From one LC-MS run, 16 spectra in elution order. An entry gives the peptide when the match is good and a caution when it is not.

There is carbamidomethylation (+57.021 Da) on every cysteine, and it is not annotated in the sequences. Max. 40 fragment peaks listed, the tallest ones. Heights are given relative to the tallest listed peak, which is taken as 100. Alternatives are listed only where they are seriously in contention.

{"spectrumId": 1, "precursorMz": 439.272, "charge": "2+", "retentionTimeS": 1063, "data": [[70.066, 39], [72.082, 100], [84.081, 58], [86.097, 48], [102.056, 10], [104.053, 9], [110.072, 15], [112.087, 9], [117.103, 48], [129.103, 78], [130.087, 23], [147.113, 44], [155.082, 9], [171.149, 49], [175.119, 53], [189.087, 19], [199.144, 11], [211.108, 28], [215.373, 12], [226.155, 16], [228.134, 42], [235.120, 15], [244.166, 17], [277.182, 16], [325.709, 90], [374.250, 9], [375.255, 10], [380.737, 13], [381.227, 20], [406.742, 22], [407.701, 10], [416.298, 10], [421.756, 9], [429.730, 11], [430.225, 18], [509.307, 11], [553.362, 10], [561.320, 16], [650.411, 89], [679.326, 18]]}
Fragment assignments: 147.113 y1; 416.298 y3; 553.362 y4; 277.182 y4++; 650.411 y5; 325.709 y5++; 228.134 b2; 129.103 y1-H2O; 130.087 y1-NH3; 381.227 y6-NH3++; 211.108 b2-NH3; 235.120 int. PH; 70.066 P immonium; 72.082 V immonium; 84.081 K-NH3 immonium; 86.097 L/I immonium; 110.072 H immonium; 112.087 R-NH3 immonium
Rank 1: VQPHLRK, probability 65%

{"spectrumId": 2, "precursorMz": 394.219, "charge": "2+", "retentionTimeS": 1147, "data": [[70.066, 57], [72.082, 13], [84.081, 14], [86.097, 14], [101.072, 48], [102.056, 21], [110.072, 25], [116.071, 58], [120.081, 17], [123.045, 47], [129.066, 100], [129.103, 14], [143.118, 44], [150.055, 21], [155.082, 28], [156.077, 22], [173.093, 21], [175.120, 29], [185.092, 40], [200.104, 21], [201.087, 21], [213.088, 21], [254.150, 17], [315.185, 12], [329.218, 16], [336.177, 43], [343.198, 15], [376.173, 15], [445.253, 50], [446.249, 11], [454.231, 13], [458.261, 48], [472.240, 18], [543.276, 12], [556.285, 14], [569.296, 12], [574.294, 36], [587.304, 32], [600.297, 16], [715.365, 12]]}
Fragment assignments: none
Rank 1: unassigned

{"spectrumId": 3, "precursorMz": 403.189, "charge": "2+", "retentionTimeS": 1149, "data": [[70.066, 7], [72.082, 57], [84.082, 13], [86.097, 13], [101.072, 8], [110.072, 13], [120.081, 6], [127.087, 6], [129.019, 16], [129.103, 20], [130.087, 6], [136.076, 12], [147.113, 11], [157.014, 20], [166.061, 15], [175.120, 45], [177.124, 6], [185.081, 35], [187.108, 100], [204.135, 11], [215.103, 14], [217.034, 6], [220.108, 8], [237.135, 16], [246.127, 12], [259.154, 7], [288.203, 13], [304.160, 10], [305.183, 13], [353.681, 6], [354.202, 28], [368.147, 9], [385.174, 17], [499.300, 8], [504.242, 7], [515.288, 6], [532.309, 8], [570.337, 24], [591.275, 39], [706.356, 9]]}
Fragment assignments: 175.120 y1; 304.160 y2; 504.242 y4; 591.275 y5; 215.103 b2; 187.108 a2; 72.082 V immonium
Rank 1: DVSAEER, probability 65%

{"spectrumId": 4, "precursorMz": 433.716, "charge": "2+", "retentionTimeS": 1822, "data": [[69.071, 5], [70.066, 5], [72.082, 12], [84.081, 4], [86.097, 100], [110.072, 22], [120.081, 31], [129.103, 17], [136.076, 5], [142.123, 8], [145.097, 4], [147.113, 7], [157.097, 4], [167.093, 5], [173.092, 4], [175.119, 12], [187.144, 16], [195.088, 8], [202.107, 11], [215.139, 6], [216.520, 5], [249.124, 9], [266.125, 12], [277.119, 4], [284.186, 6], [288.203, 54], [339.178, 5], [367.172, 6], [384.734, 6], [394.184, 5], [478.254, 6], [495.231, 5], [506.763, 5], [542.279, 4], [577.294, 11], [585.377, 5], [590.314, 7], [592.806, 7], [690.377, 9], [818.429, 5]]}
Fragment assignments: none
Rank 1: unidentified

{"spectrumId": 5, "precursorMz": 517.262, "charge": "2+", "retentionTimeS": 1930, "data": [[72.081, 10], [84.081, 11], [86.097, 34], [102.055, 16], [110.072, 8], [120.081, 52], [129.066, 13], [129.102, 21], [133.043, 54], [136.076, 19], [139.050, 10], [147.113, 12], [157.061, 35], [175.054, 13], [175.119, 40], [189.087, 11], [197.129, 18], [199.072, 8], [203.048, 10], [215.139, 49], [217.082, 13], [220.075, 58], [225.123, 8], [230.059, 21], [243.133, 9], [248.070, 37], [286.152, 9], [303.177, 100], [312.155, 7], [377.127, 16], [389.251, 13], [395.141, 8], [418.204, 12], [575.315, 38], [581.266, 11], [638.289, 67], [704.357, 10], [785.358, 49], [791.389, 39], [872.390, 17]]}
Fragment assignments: 175.119 y1; 389.251 y3; 575.315 y5; 704.357 y6; 791.389 y7; 243.133 b2; 225.123 b2-H2O; 312.155 b3-H2O; 102.055 a1; 215.139 a2; 86.097 L/I immonium
Rank 1: ELSEGETLR, probability 90%
Modified residues: none
Source protein: Uncharacterized protein (Esi_0046_0026, D7G1U0)
Apparently also in the isolation window: CSFGYDQR [z=2] - 248.070 b2; 303.177 y2; 395.141 b3; 418.204 y3; 581.266 y4; 638.289 y5; 785.358 y6; 872.390 y7

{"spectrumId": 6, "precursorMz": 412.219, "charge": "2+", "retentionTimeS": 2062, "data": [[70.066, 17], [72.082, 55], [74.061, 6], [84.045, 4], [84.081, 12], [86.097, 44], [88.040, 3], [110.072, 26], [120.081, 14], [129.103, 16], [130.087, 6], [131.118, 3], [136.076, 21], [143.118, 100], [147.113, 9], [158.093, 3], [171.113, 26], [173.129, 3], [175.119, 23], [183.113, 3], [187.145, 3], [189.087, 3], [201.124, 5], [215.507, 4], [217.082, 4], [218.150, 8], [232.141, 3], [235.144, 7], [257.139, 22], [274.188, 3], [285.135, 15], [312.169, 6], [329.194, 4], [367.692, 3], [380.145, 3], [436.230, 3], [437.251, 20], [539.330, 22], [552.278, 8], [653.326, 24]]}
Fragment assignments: 175.119 y1; 274.188 y2; 437.251 y3; 552.278 y4; 653.326 y5; 171.113 b2; 158.093 y1-NH3; 367.692 y6-H2O++; 143.118 a2; 173.129 int. VT-CO; 183.113 int. VT-H2O; 189.087 int. TD-CO; 201.124 int. VT; 217.082 int. TD; 380.145 int. TDY; 72.082 V immonium; 74.061 T immonium; 88.040 D immonium; 136.076 Y immonium
Rank 1: AVTDYVR, probability 85%
Modified residues: none
Source protein: Pyruvate dehydrogenase (PDH, D8LEK3)

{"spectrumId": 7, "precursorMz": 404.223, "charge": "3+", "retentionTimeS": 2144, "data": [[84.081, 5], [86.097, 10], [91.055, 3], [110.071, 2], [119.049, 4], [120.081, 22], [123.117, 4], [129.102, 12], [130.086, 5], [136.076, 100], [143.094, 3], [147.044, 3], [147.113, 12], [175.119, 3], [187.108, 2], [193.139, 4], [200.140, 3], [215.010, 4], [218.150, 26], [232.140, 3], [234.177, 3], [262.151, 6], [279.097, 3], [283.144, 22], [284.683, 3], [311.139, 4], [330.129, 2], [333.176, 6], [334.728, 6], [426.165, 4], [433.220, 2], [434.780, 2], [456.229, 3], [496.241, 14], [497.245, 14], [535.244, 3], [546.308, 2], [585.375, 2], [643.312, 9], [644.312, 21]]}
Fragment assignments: 175.119 y1; 262.151 y2; 535.244 y5; 433.220 b4-NH3; 546.308 b5-NH3; 86.097 L/I immonium; 110.071 H immonium
Rank 1: QAIHILSADSR, probability 50%

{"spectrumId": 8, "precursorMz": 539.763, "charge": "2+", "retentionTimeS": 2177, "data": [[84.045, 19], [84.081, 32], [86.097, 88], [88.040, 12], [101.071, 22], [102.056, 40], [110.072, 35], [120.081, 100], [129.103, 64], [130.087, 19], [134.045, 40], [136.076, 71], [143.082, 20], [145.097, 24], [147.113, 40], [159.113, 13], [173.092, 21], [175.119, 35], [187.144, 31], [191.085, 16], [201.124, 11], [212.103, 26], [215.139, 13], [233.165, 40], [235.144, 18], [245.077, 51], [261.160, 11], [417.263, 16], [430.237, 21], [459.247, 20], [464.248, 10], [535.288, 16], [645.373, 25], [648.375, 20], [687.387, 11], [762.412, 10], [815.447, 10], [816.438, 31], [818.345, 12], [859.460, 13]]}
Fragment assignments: 175.119 y1; 159.113 a2; 84.045 E-H2O immonium; 86.097 L/I immonium; 102.056 E immonium
Rank 1: VSSAMEGLER, probability 25%; alternatively SPMDLGTVMK, probability 25%
Different peptides fit this precursor.

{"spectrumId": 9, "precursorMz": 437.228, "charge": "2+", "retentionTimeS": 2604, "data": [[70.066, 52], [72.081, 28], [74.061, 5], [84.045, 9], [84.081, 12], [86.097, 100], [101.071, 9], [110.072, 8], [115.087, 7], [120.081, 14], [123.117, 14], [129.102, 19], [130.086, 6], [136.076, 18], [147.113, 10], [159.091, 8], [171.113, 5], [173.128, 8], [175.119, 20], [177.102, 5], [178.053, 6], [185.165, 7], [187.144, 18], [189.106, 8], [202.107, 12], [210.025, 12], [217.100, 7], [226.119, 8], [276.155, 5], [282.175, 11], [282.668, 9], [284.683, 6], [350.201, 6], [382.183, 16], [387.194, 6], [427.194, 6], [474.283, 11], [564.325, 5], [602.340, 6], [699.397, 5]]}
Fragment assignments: none
Rank 1: no peptide assigned

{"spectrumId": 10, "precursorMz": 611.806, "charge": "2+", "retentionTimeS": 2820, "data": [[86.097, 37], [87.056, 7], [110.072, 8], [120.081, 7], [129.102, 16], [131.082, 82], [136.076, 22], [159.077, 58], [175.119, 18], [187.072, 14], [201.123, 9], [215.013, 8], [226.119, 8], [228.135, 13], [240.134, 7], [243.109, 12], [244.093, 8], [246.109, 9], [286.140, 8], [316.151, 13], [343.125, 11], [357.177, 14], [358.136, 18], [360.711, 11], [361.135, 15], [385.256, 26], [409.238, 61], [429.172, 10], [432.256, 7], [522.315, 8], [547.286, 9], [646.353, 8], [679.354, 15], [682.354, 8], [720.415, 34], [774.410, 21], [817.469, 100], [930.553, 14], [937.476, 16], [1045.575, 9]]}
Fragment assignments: 175.119 y1; 432.256 y4; 547.286 y5; 646.353 y6; 774.410 y8; 937.476 y9; 187.072 b2; 286.140 b3; 159.077 a2; 228.135 int. GAV; 357.177 int. AVDA; 136.076 Y immonium
Rank 1: EGVYGAVDAVSR, probability 90%
Modified residues: none
Source protein: Uncharacterized protein (Esi_0075_0022, D7G6H7)
Apparently also in the isolation window: SASDLANQDLPPTHPIR [z=3] - 246.109 b3; 361.135 b4; 385.256 y3; 522.315 y4; 720.415 y6; 817.469 y7; 930.553 y8; 1045.575 y9

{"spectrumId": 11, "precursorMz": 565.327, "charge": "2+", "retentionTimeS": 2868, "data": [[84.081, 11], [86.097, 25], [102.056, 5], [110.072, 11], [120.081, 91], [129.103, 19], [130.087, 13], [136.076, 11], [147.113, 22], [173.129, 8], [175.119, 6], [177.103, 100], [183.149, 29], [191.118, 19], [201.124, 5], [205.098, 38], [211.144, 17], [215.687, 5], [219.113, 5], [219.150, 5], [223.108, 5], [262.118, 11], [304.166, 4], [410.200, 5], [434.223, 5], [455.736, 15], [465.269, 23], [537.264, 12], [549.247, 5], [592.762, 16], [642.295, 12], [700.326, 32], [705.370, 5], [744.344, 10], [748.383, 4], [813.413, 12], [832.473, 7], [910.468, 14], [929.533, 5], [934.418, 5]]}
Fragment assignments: 147.113 y1; 832.473 y8; 929.533 y9; 465.269 y9++; 201.124 b2; 129.103 y1-H2O; 130.087 y1-NH3; 173.129 a2; 84.081 K-NH3 immonium; 86.097 L/I immonium
Rank 1: LSPDGTTLVVK, probability 75%

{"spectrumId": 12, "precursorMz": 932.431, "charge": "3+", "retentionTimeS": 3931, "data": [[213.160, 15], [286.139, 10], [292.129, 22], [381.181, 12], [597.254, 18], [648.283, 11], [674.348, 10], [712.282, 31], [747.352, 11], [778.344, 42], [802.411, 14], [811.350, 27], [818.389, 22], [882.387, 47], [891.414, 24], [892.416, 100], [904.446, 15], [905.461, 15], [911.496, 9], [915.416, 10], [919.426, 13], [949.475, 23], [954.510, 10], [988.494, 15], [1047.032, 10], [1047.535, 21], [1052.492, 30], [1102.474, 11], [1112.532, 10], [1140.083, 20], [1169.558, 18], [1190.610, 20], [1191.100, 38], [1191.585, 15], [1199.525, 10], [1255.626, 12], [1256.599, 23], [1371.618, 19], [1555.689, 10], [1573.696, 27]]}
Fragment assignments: none
Rank 1: no peptide assigned

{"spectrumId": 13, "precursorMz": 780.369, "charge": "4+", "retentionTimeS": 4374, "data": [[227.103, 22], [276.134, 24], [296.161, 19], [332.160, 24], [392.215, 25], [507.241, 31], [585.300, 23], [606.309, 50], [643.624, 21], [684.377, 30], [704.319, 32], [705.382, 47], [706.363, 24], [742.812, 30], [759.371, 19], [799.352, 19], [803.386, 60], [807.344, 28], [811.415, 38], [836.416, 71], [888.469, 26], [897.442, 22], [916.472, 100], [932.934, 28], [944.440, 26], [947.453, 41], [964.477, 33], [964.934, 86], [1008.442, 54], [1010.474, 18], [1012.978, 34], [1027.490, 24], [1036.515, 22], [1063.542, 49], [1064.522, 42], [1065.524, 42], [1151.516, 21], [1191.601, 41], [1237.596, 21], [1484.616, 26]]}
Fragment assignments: none
Rank 1: unidentified

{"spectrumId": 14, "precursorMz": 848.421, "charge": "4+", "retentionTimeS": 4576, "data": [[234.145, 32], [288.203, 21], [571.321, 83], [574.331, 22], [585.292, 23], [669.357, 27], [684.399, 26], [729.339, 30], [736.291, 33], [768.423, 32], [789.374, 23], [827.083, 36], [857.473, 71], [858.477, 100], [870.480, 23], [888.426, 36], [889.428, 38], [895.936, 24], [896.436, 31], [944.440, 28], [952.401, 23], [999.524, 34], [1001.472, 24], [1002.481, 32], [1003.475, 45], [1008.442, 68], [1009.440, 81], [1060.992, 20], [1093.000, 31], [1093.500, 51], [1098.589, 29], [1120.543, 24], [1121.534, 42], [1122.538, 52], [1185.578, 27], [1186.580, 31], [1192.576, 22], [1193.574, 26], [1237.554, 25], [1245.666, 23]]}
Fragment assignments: none
Rank 1: unidentified

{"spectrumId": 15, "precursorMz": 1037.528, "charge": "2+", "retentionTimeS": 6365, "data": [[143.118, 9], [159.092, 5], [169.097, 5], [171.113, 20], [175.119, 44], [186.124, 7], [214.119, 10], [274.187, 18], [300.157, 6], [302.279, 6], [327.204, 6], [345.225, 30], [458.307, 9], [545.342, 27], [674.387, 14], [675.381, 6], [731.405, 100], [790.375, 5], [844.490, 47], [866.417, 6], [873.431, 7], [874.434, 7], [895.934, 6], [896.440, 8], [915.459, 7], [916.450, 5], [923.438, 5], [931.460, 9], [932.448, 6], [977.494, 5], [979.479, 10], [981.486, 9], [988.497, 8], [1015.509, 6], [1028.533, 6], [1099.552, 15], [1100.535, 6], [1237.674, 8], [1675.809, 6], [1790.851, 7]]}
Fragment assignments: none
Rank 1: no confident match

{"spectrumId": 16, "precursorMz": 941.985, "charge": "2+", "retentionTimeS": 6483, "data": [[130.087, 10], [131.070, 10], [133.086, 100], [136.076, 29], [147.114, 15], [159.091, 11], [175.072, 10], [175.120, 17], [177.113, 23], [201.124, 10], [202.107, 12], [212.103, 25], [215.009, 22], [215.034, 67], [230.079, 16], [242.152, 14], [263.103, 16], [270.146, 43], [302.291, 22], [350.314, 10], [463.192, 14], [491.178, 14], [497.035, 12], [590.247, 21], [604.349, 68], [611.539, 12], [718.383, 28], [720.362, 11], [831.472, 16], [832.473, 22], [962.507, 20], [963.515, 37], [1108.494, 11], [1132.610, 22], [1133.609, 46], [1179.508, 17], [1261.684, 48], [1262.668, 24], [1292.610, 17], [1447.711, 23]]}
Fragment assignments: none
Rank 1: unassigned

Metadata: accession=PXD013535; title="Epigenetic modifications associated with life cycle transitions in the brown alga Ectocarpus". Source organism: Ectocarpus siliculosus. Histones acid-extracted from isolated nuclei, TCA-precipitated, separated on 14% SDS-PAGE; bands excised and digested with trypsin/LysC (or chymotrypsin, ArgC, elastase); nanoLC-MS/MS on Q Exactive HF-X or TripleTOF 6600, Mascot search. Experimental condition: strain: Ec32; material: histones from isolated nuclei; extract: acid-extracted histones, SDS-PAGE gel band, protease digest. Cleavage enzyme: trypsin. The spectra come from Q Exactive HF-X, and fragmentation was by HCD.